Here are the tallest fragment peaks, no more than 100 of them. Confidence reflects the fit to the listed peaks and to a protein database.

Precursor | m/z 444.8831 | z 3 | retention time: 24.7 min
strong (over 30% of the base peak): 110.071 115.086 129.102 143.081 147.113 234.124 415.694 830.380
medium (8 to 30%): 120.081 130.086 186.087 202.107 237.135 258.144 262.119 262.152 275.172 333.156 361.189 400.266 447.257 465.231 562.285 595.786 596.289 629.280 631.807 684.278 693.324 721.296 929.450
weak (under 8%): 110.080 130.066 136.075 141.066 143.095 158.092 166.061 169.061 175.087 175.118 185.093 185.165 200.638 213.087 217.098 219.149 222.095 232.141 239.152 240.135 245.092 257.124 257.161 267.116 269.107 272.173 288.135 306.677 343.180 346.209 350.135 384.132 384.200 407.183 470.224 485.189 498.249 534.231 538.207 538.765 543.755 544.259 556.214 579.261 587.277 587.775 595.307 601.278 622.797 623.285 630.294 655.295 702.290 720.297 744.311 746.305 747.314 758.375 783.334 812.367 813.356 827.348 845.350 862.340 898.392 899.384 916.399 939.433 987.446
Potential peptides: {"AANFVHMDTAQK": "confident"}
Modifications: none
Molecular formula: C57H89N17O18S
Calculated monoisotopic mass: 1331.6292 Da
Error: -1.3 ppm
Cleavages seen: 10 of 11
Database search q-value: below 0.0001
Residues whose order the peaks leave open: none
Identified fragments: 110.071 imm(H) | 115.086 a2 | 120.081 imm(F) | 129.102 y1-H2O | 130.086 y1-NH3 | 143.081 b2 | 147.113 y1 | 158.092 int AN-CO | 186.087 int AN | 234.124 int NF-CO | 237.135 int VH | 257.124 b3 | 257.161 y2-H2O | 258.144 y2-NH3 | 262.119 int NF | 269.107 int HM | 275.172 y2 | 333.156 int ANF | 346.209 y3 | 361.189 int NFV | 384.132 int HMD | 384.200 int FVH | 407.183 y7-NH3²⁺ | 415.694 y7²⁺ | 447.257 y4 | 465.231 y8²⁺ | 498.249 int NFVH | 538.765 y9²⁺ | 562.285 y5 | 587.277 y10-NH3²⁺ | 587.775 y10-NH3²⁺ 13C | 595.786 y10²⁺ | 596.289 y10²⁺ 13C | 622.797 y11-NH3²⁺ | 693.324 y6 | 812.367 y7-H2O | 813.356 y7-NH3 | 830.380 y7 | 929.450 y8 | 987.446 b9

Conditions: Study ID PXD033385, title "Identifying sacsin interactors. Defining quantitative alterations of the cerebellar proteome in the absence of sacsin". Species in the dataset: Homo sapiens and Mus musculus. Conditions of this sample: strain: C57BL/6; material: cerebellum; genotype: wild type; extract: whole tissue lysate (8 M urea); method: Orbitrap Exploris 480. The protein sample was treated with trypsin for digestion. Fragmentation technique: HCD.